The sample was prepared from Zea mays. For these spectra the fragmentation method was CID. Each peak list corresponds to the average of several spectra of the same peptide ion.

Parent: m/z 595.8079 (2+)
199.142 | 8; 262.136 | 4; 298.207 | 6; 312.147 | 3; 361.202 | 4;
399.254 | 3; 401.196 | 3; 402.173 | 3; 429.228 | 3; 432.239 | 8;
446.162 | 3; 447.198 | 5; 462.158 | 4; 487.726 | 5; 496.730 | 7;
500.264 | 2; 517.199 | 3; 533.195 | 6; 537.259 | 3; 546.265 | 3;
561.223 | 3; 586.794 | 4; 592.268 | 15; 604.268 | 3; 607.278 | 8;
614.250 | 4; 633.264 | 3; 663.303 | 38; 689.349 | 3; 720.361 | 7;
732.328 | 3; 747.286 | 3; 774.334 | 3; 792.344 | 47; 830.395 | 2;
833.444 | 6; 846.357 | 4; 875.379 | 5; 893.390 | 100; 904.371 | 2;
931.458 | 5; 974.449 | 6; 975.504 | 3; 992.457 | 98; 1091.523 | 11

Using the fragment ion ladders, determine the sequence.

Precursor at m/z 595.8079 and 2+, hence neutral mass 1189.601 Da.

y series | from C-terminus | start H2O + H+ (19.018):
y2 262.136: +243.118 = maybe D + K, or G + W, or R + S; order not shown
y3 361.202: +99.066 = V
y4 432.239: +71.037 = A
y? 592.268: +160.029 = maybe C + G; order not shown
y? 663.303: +71.035 = A
y? 792.344: +129.041 = E
y? 893.390: +101.046 = T
y? 992.457: +99.067 = V
y? 1091.523: +99.066 = V
Step from the last y ion to MH+: 99.09 = V

Start at 1.007 (a proton) and follow the b series from the N-terminus:
b2 199.142: +198.135 = maybe V + V
b3 298.207: +99.065 = V
b4 399.254: +101.047 = T
b? 830.395: +431.141 = unidentified residues
(MH+ - H2O) less the final b ion: 342.20 = unidentified residues

These steps get as far as VVVTEA[160.029]AV[243.118], leaving the gaps open.

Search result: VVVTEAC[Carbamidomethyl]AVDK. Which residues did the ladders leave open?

Gap 160.029 -> C[Carbamidomethyl] (160.031)
Gap 243.118 -> DK (243.122)
Peptide mass: 1189.601 Da (calculated).

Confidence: secure
Assigned peaks: 893.390 y8 | 992.457 y9 | 792.344 y7 | 663.303 y6 | 592.268 y5 | 1091.523 y10 | 432.239 y4 | 199.142 b2 | 496.730 y9 2+ | 974.449 y9-H2O | 298.207 b3 | 487.726 y9-H2O 2+ | 447.198 y8 2+ | 875.379 y8-H2O | 361.202 y3 | 586.794 precursor-H2O 2+ | 462.158 internal TEAC[Carbamidomethyl] | 262.136 y2 | 446.162 internal C[Carbamidomethyl]AVD | 546.265 y10 2+ | 399.254 b4 | 774.334 y7-H2O | 402.173 internal AC[Carbamidomethyl]AV | 537.259 y10-H2O 2+ | 401.196 internal VTEA | 429.228 internal VVTE | 830.395 b8